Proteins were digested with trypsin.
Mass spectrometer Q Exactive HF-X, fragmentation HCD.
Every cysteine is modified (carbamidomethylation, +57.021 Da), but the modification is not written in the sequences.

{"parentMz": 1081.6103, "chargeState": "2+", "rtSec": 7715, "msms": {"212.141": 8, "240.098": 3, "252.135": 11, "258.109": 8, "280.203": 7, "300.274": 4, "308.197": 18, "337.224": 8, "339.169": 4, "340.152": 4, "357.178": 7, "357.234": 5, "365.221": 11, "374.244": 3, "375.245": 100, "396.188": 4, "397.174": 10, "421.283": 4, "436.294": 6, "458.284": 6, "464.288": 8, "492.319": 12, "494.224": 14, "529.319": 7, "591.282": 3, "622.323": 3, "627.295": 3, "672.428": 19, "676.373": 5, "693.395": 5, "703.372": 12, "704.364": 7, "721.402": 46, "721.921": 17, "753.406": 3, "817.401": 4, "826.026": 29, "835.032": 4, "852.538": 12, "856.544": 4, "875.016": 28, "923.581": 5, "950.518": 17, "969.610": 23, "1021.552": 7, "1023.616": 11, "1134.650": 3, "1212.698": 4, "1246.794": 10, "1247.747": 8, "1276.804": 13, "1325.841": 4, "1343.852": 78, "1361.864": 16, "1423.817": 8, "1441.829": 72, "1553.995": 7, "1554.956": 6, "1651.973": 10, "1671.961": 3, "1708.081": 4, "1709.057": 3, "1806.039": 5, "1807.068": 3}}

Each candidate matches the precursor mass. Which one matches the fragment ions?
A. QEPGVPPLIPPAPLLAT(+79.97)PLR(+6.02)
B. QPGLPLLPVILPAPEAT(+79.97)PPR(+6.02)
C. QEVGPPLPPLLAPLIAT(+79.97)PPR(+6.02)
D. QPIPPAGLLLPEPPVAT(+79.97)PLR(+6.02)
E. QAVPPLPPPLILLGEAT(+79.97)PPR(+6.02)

C. Looking at matched b and y ions, we get 3 for A, 2 for B, 12 for C, 0 for D and 2 for E.

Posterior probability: 0.99
Labelled peaks:
* 375.245 = y3
* 1343.852 = y13-H3PO4
* 1441.829 = y13
* 826.026 = y16-H3PO4++
* 875.016 = y16++
* 672.428 = y13-H3PO4++
* 308.197 = internal PPL
* 950.518 = y8
* 494.224 = b5-NH3
* 492.319 = internal PPLLA
* 852.538 = y8-H3PO4
* 703.372 = b7-H2O
* 365.221 = internal GPPL
* 252.135 = internal GPP
* 397.174 = b4-NH3
* 1651.973 = y15
* 1246.794 = y12-H3PO4
* 258.109 = b2
* 1423.817 = y13-H2O
* 1553.995 = y15-H3PO4
* 529.319 = y5-H3PO4
* 357.178 = b3
* 1021.552 = y9
* 704.364 = b7-NH3
* 458.284 = y4-H3PO4
* 357.234 = y3-H2O
* 1806.039 = y17
* 923.581 = y9-H3PO4
* 1212.698 = b12
* 339.169 = b3-H2O
* 340.152 = b3-NH3
* 396.188 = b4-H2O
* 1708.081 = y17-H3PO4
* 421.283 = internal LPPL
* 627.295 = y5
* 591.282 = b6-NH3
* 1134.650 = y10
* 240.098 = b2-H2O